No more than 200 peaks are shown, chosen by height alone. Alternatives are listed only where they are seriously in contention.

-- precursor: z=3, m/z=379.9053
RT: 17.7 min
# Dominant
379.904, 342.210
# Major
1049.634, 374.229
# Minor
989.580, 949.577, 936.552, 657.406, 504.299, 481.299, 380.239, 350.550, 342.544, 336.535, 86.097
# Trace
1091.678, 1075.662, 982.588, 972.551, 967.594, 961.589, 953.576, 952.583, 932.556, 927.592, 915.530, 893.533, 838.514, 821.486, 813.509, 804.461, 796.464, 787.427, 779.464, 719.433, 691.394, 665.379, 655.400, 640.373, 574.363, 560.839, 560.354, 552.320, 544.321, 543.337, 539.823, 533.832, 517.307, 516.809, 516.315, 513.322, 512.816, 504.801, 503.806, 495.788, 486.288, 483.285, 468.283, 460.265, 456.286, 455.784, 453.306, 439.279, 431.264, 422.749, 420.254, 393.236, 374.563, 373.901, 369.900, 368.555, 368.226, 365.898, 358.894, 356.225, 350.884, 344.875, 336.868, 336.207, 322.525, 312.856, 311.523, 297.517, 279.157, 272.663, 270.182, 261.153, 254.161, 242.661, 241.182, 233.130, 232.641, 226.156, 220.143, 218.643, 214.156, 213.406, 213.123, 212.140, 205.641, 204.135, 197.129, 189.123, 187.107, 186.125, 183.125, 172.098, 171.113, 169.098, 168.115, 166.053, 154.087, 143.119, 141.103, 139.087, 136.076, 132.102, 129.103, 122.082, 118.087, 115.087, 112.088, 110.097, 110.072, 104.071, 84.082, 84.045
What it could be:
* APRRPSRKGL (confidence 99%)
Elemental formula: C48H88N20O12 | Share of listed intensity explained: 55% | Backbone bonds with an ion: 9 of 9 | Species: Homo sapiens | Order not shown by the fragments: none
Ions assigned:
ion	m/z
y1 +L	132.10
y2 +G	189.12
y5 +SRK	560.35
y6 +P	657.41
y7 +R	813.51
y9++ +PR	533.83
y9+++	356.23
b2 +AP	169.10
b4 +RR	481.30
b6 +PS	665.38
b7 +R	821.49
b8 +K	949.58
b9++ +G	503.81
y2-H2O	171.11
y4-NH3	456.29
y6-NH3	640.37
y8-NH3	952.58
y9-NH3	1049.63
b4-NH3++	232.64
b7-NH3	804.46
b8-NH3	932.56
b9-NH3	989.58
a2	141.10
a4	453.31
precursor-H2O+++	373.90
precursor-NH3+++	374.23
precursor+++	379.90
imm(K-NH3)	84.08
imm(L/I)	86.10
imm(R-NH3)	112.09
precursor-NH3+++ 13C	374.56
precursor+++ 13C	380.24

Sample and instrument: Biological source: Homo sapiens. The sample: extract: MHC class I immunoprecipitated peptides. Was there a digestion step? No, the peptides were measured without protease treatment. Spectrometer: orbitrap.